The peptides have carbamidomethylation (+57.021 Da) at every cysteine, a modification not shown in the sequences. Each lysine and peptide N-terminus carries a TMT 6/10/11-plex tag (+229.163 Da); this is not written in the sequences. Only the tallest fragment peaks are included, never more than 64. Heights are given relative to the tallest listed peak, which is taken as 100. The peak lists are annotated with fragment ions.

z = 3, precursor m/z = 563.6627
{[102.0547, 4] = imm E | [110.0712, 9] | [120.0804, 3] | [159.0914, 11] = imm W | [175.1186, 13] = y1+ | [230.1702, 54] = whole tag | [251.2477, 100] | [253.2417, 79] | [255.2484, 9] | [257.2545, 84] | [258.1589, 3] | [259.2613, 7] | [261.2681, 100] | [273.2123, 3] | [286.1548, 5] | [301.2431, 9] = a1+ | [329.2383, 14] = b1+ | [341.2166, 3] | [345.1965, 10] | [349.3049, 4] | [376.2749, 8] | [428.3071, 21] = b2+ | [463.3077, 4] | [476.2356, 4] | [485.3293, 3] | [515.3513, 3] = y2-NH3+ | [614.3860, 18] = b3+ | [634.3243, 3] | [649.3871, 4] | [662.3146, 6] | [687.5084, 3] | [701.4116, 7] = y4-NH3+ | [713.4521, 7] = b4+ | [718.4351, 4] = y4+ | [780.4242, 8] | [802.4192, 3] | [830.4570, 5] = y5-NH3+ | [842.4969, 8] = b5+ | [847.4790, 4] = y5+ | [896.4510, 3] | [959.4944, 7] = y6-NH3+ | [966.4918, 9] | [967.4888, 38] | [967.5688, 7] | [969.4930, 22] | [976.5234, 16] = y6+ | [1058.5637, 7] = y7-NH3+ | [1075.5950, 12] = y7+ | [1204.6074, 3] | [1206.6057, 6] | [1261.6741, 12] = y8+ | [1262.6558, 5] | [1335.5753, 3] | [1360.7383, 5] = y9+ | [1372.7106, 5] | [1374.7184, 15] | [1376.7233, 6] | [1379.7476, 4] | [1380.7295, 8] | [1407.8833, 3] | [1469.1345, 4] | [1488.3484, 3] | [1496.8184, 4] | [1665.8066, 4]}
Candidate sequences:
- VVWVEEGEKR - 0.99
Chemical formula: C71[13C]8H127N17[15N]2O21
Monoisotopic mass: 1687.9663 Da
Mass error: -0.0 ppm
Matched intensity: 28%
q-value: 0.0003
Organism: Mytilus galloprovincialis
Precursor neutral mass: 1687.966 Da
Order taken from the database: G7-K9

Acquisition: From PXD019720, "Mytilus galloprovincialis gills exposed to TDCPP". Taxonomy: Mytilus galloprovincialis. Conditions of this sample: run type: fraction series; material: gills; mixed conditions: control, solvent control (acetone) and TDCPP 10 µg/L at 7 and 28 days; extract: high pH reversed-phase peptide fraction; fraction: fraction 5. Proteolysis: trypsin. Tandem mass spectra were obtained on LTQ Orbitrap Elite.